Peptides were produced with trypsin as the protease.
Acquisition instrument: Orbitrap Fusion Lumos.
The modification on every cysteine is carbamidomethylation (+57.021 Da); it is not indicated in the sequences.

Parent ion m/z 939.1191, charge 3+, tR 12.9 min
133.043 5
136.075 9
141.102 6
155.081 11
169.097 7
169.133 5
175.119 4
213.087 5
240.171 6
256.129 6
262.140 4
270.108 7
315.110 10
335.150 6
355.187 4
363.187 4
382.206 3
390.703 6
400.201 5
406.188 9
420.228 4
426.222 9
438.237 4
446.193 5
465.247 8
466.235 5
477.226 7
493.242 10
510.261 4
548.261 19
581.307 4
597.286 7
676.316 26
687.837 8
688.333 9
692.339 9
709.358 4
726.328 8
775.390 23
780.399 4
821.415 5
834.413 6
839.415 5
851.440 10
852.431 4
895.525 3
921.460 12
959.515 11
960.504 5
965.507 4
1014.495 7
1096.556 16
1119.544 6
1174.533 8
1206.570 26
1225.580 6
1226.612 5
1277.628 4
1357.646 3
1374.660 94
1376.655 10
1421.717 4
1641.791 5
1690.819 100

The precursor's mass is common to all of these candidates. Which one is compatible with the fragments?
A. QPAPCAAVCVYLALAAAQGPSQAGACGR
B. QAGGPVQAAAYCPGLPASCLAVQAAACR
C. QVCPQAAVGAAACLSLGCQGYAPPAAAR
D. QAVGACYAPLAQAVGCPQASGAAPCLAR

B = QAGGPVQAAAYCPGLPASCLAVQAAACR. A count of matched b and y ions gives 1 for A, 20 for B, 1 for C and 1 for D.

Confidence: 0.99
Identified fragments:
133.043 imm C(cam)
136.075 imm Y
141.102 int. PA-CO
155.081 int. GP
169.097 int. PA
175.119 y1
256.129 int. PAS
315.110 int. CPG
335.150 y2
382.206 int. GPVQ
406.188 y3
477.226 y4
493.242 b6-NH3
510.261 b6
548.261 y5
676.316 y6
687.837 y13++
688.333 y13++ isotope
692.339 b8-NH3
709.358 b8
775.390 y7
780.399 b9
821.415 y16++
834.413 b10-NH3
851.440 b10
959.515 y9
1014.495 b11
1119.544 y10
1174.533 b12
1206.570 y11
1277.628 y12
1357.646 y13-NH3
1374.660 y13